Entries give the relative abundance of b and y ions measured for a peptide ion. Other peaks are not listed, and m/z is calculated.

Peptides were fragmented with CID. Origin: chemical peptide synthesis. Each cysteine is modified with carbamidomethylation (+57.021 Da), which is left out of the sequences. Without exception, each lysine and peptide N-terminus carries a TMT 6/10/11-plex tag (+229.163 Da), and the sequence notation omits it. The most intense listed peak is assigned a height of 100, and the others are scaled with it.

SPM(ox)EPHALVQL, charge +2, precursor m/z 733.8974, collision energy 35
260.160 2 y(2)
317.202 3 b(1)
340.708 1 y(6)^2+
359.229 2 y(3)
462.726 15 b(6)^2+
472.313 1 y(4)
498.245 37 b(7)^2+
543.350 2 y(5)
554.787 74 b(8)^2+
561.290 1 b(3)
604.321 100 b(9)^2+
668.350 53 b(10)^2+
690.333 20 b(4)
777.462 12 y(7)
924.445 7 b(6)
995.482 7 b(7)
1108.566 5 b(8)
1150.593 2 y(10)
1207.634 6 b(9)

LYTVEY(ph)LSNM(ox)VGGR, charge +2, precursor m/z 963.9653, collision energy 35
289.162 14 y(3)
343.254 68 b(1)
388.230 20 y(4)
425.216 3 y(8)^2+
506.318 77 b(2)
535.266 12 y(5)
546.731 9 y(9)^2+
607.365 79 b(3)
611.252 5 y(10)^2+
649.309 24 y(6)
660.786 11 y(11)^2+
706.434 82 b(4)
711.310 16 y(12)^2+
736.341 52 y(7)
792.842 19 y(13)^2+
835.476 100 b(5)
849.425 49 y(8)
1078.506 48 b(6)
1092.454 55 y(9)
1191.590 60 b(7)
1221.497 51 y(10)
1278.622 16 b(8)
1320.565 44 y(11)
1392.665 26 b(9)
1421.613 54 y(12)
1539.700 17 b(10)
1584.676 64 y(13)
1638.769 24 b(11)
1695.790 9 b(12)
1752.812 21 b(13)

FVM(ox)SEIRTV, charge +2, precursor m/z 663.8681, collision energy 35
488.319 100 y(4)
554.805 25 b(7)^2+
623.342 25 b(3)
839.417 62 b(5)

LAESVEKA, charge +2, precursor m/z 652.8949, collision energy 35
343.254 56 b(1)
414.291 38 b(2)
446.253 3 y(6)^2+
447.313 62 y(2)
481.771 1 y(7)^2+
543.334 74 b(3)
576.355 41 y(3)
608.371 92 b(7)^2+
630.366 52 b(4)
675.424 22 y(4)
729.434 27 b(5)
762.456 81 y(5)
858.477 54 b(6)
891.498 47 y(6)
962.536 100 y(7)

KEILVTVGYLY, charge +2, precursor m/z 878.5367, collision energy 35
458.229 2 y(3)
515.250 11 y(4)
521.357 14 b(5)^2+
571.881 23 b(6)^2+
587.428 1 b(1)
614.318 1 y(5)
621.415 22 b(7)^2+
649.926 68 b(8)^2+
715.366 10 y(6)
716.471 6 b(2)
731.458 100 b(9)^2+
788.000 72 b(10)^2+
814.435 2 y(7)
829.555 5 b(3)
942.639 6 b(4)
1040.603 2 y(9)
1041.707 15 b(5)
1142.755 7 b(6)
1241.823 4 b(7)
1298.845 4 b(8)
1461.908 2 b(9)

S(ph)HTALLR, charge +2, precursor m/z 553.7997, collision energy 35
175.119 43 y(1)
236.666 1 y(4)^2+
287.190 4 y(5)^2+
288.203 25 y(2)
353.660 8 b(4)^2+
397.169 60 b(1)
401.287 37 y(3)
410.202 18 b(5)^2+
466.744 11 b(6)^2+
472.324 53 y(4)
534.227 24 b(2)
573.372 26 y(5)
635.275 6 b(3)
706.312 14 b(4)
710.431 100 y(6)
819.396 32 b(5)
932.480 42 b(6)